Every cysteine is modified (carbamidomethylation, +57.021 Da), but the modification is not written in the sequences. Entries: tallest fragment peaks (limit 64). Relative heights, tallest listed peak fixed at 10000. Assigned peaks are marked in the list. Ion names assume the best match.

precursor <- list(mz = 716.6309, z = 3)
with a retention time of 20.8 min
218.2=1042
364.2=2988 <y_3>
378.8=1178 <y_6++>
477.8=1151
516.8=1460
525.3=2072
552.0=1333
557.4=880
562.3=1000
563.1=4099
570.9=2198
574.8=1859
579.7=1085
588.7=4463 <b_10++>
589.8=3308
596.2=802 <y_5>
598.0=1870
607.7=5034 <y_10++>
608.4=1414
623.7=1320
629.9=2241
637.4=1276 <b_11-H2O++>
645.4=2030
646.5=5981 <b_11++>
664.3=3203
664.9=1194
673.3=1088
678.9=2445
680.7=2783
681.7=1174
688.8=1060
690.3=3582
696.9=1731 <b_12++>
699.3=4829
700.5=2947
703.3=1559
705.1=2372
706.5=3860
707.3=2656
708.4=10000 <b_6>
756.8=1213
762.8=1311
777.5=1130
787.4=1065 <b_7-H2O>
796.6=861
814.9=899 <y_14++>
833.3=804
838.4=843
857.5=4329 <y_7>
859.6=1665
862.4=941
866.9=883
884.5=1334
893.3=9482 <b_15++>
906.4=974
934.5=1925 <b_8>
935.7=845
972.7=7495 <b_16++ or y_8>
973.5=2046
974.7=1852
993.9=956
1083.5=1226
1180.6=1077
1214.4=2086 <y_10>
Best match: YRAESTPENQDTCTMCGK
Certainty: confident
Chemical formula: C84H134N26O34S3 | Mass error: -0.4 ppm | Intensity explained: 42% | Bonds covered: 8 of 17 | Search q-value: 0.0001 | Measured neutral mass: 2146.871 Da | Residues whose order the peaks leave open: Y1-E4, S5-T6, P7-E8, N9-Q10, T14-M15, C16-K18

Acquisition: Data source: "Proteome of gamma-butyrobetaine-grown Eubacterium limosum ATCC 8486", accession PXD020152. Sample organism: Eubacterium limosum. The digest was prepared with trypsin. Measurements were performed with Orbitrap Fusion as the instrument. MS2 resolution: low (0.5 m/z tolerance).